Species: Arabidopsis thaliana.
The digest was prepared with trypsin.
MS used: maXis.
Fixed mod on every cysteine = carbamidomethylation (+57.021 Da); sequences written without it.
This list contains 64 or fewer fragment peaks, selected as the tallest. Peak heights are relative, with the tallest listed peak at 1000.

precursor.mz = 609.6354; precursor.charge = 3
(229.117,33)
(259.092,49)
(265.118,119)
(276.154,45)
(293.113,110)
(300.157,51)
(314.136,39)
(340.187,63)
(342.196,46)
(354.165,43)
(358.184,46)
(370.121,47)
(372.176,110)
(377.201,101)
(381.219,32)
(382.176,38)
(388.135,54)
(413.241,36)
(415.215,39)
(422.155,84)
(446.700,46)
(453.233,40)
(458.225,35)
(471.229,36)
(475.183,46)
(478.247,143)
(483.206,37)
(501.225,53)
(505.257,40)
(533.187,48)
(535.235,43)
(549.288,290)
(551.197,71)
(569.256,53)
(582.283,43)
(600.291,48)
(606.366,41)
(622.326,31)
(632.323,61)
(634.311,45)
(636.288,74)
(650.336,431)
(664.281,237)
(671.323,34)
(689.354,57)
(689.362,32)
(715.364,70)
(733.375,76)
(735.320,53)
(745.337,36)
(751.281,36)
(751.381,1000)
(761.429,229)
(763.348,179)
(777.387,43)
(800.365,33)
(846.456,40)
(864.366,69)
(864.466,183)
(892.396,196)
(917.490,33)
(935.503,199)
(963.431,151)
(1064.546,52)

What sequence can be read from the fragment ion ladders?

The uncharged mass of the precursor at m/z 609.6354 (3+) is 1825.884 Da.

Reading from the C-terminal end, the y series starts at water plus a proton (19.018):
y2 276.154: +257.136 = a gap that fits A + W, or E + K, or R + T (order open)
y3 377.201: +101.047 = T
y4 478.247: +101.046 = T
y5 549.288: +71.041 = A
y6 650.336: +101.048 = T
y7 751.381: +101.045 = T
y8 864.466: +113.085 = L/I
y9 935.503: +71.037 = A
y10 1064.546: +129.043 = E
From the end of the y ladder to the whole peptide (MH+): 762.35 = residues not identified by this step

Start at 1.007 (a proton) and follow the b series from the N-terminus:
b2 293.113: +292.106 = a gap that fits E + Y (order open)
b3 422.155: +129.042 = E
b4 551.197: +129.042 = E
b5 664.281: +113.084 = L/I
b6 763.348: +99.067 = V
b7 892.396: +129.048 = E
b8 963.431: +71.035 = A

Result: [292.106 Da]EELVEALTTATT[257.136 Da], incomplete where a mass is shown. Any L could be I.

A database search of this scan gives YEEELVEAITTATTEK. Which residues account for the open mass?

YE accounts for the 292.106 gap (calc. 292.106).
EK accounts for the 257.136 gap (calc. 257.138).
Total: 1825.883 Da calculated, 1825.884 Da from the precursor.

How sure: 99%
Fragment matches: 276.154 y2 | 377.201 y3 | 478.247 y4 | 549.288 y5 | 650.336 y6 | 751.381 y7 | 864.466 y8 | 935.503 y9 | 1064.546 y10 | 293.113 b2 | 422.155 b3 | 551.197 b4 | 664.281 b5 | 763.348 b6 | 892.396 b7 | 963.431 b8 | 632.323 y6-H2O | 733.375 y7-H2O | 846.456 y8-H2O | 917.490 y9-H2O | 533.187 b4-H2O | 745.337 b6-H2O | 265.118 a2 | 636.288 a5 | 229.117 VE internal | 259.092 EE internal | 300.157 VEA internal | 354.165 EEL-H2O internal | 370.121 EEE-H2O internal | 372.176 EEL internal | 388.135 EEE internal | 413.241 LVEA internal | 415.215 EAIT internal